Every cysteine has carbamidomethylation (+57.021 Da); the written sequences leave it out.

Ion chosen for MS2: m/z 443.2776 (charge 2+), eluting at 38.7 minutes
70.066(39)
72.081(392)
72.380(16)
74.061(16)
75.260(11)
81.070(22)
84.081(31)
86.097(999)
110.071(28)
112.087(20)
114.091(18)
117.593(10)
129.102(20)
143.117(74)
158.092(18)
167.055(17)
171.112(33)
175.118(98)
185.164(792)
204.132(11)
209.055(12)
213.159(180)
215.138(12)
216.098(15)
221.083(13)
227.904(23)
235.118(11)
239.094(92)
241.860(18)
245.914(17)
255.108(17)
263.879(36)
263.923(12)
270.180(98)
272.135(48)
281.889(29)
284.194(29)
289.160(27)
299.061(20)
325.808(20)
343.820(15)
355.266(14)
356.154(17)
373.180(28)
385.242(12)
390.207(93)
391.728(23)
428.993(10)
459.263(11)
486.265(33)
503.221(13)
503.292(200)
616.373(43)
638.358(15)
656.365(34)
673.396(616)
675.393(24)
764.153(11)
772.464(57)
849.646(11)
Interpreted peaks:
175.118,y1 +R
289.160,y2 +N
390.207,y3 +T
503.292,y4 +L
616.373,y5 +I
673.396,y6 +G
772.464,y7 +V
213.159,b2 +LV
270.180,b3 +G
158.092,y1-NH3
272.135,y2-NH3
373.180,y3-NH3
486.265,y4-NH3
656.365,y6-NH3
185.164,a2
143.117,int(GI-CO)
171.112,int(GI)
215.138,int(LT)
216.098,int(TN)
284.194,int(GIL)
385.242,int(GILT)
72.081,immonium V
74.061,immonium T
86.097,immonium L/I
112.087,immonium R-NH3
Proposed peptides: {"LVGILTNR": "99%"}
Modified residues: none; Chemical formula: C39H72N12O11; Calculated monoisotopic mass: 884.5444 Da; Matched intensity: 85%; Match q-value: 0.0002; Protein match: Inosine-5'-monophosphate dehydrogenase (guaB, A0A0K2G9X3); Residues: 130-137; Taxon: Nitrospira moscoviensis; Residues the ladder does not order: none

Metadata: Biological source: Nitrospira moscoviensis. Recorded for this sample: run type: fraction series; strain: M-1; genome: NZ_CP011801.1; material: cells; medium: NOB mineral salts medium with nitrite; setting: membrane bioreactor, steady state; extract: soluble protein fraction, high pH reversed-phase fractionated; fraction: high pH fraction 7. The digest was prepared with trypsin. Mass spectrometer used: Q Exactive.